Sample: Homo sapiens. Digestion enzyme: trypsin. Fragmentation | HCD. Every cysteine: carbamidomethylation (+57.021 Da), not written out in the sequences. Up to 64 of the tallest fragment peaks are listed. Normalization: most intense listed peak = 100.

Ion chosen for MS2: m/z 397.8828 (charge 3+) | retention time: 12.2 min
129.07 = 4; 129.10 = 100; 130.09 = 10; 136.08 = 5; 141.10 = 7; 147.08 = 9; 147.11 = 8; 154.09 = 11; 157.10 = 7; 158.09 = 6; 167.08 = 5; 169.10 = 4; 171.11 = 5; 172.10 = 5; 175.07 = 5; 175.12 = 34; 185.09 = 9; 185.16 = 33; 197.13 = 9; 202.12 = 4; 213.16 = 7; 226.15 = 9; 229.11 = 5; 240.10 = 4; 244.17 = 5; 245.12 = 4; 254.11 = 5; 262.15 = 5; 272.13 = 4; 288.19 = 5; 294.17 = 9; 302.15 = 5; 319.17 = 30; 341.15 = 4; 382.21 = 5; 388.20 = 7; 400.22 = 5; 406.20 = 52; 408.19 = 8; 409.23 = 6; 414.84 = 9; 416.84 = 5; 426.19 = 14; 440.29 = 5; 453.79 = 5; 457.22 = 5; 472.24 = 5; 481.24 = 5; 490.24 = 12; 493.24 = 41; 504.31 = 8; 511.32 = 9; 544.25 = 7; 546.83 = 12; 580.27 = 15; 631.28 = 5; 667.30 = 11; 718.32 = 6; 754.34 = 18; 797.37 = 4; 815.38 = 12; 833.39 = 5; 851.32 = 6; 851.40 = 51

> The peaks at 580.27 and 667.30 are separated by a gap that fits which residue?
A difference of 87.03 is observed; it matches serine (S), residue mass 87.03.

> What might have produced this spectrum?
1. LVKPSSSSSGSR, probability 99%

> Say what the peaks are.
147.08 (SS-CO internal); 157.10 (PS-CO internal); 158.09 (y1-NH3); 167.08 (PS-H2O internal); 175.07 (SS internal); 175.12 (y1); 185.09 (PS internal); 185.16 (a2); 213.16 (b2); 226.15 (KP internal); 245.12 (y2-NH3); 254.11 (PSS-H2O internal); 262.15 (y2); 272.13 (PSS internal); 302.15 (y3-NH3); 319.17 (y3); 388.20 (y4-H2O); 406.20 (y4); 426.19 (y9++); 481.24 (y10-H2O++); 490.24 (y10++); 493.24 (y5); 580.27 (y6); 667.30 (y7)